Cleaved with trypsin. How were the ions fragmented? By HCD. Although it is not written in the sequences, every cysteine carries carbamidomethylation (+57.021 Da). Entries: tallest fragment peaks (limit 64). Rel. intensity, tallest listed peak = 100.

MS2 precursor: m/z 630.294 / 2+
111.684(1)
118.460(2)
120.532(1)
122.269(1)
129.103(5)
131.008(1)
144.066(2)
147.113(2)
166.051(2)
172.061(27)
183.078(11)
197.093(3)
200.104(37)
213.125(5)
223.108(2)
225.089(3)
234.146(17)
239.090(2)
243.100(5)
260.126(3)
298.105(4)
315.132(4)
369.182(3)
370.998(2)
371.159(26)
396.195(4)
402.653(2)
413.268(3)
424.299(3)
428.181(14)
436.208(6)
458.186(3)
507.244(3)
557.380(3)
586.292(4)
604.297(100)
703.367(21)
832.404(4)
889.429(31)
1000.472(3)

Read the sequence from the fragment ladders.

Taking the precursor at m/z 630.294 with its charge of 2+, we get a neutral mass of 1258.573 Da.

y series, C-terminal residue first, counted from water plus a proton (19.018):
y1 147.113: +128.095 = K
y2 234.146: +87.033 = S
y4 436.208: +202.062 = possibly A + M, or D + S (order not shown)
y5 507.244: +71.036 = A
y6 604.297: +97.053 = P
y7 703.367: +99.070 = V
y8 832.404: +129.037 = E
y9 889.429: +57.025 = G
Remaining mass between the last y ion and MH+: 370.15 = an unassigned stretch

b ions, from the N-terminus, starting at a proton (1.007):
b ion 172.061: +171.054 = possibly G + N (order not shown)
b ion 243.100: +71.039 = A
b ion 371.159: +128.059 = Q
b ion 428.181: +57.022 = G

The steps fix [171.054]AQGEVPA[202.062]SK, where a mass stands for residues that they leave open.

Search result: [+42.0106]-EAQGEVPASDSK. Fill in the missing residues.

171.054 Da is [+42.0106]-E, whose residues add up to 171.053.
202.062 Da is SD, whose residues add up to 202.059.
The peptide's calculated mass is 1258.568 Da.

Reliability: 0.99
Fragment matches:
| m/z | ion |
|---|---|
| 604.297 | y6 |
| 200.104 | int(AQ) |
| 889.429 | y9 |
| 172.061 | b1 |
| 371.159 | b3 |
| 703.367 | y7 |
| 234.146 | y2 |
| 428.181 | b4 |
| 436.208 | y4 |
| 243.100 | b2 |
| 129.103 | y1-H2O |
| 586.292 | y6-H2O |
| 315.132 | int(QGE) |
| 832.404 | y8 |
| 1000.472 | y10-NH3 |
| 225.089 | b2-H2O |
| 507.244 | y5 |
| 147.113 | y1 |
| 144.066 | a1 |